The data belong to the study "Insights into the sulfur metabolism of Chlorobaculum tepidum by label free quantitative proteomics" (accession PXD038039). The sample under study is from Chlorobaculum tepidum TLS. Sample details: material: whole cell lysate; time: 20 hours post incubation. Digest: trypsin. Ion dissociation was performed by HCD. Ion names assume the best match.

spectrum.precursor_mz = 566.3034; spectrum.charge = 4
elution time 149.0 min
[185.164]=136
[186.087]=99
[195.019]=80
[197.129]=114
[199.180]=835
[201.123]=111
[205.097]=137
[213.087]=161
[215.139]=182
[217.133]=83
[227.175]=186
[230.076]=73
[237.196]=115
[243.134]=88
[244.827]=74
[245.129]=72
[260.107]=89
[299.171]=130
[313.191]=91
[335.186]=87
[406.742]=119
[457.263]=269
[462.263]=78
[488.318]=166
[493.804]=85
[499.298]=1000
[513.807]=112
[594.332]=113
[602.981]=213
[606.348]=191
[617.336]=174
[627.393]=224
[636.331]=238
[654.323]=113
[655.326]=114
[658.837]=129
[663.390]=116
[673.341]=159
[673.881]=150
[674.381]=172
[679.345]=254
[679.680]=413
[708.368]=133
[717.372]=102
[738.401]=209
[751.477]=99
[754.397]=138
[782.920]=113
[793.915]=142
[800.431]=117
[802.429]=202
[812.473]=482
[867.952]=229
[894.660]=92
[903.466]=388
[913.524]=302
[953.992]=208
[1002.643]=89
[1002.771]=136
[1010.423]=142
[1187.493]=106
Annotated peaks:
499.298,y_4
627.393,y_5 +K
812.473,y_7 +GQ
406.742,y_7++
913.524,y_8 +T
513.807,y_9++ +I
606.348,y_11++ +GQ
738.401,y_13++ +E[Cation:Na]L
802.429,y_14++ +Q
867.952,y_15++ +M
903.466,y_16++ +A
953.992,y_17++ +T
636.331,y_17+++
679.345,y_18+++ +E
227.175,b_2 +LL
457.263,b_4 +ET
793.915,y_14-NH3++
199.180,a_2
186.087,int(GQ)
197.129,int(IT-H2O)
215.139,int(IT)
243.134,int(LE)
260.107,int(MQ)
299.171,int(LGQ)
679.680,y_18+++ isotope
Candidates, best first:
1) LLETAMQELGQITGQKPQVR with a sodium ion in place of a proton (+21.982 Da) (unlocalised) - strong, 90%
Neutral mass: 2261.184 Da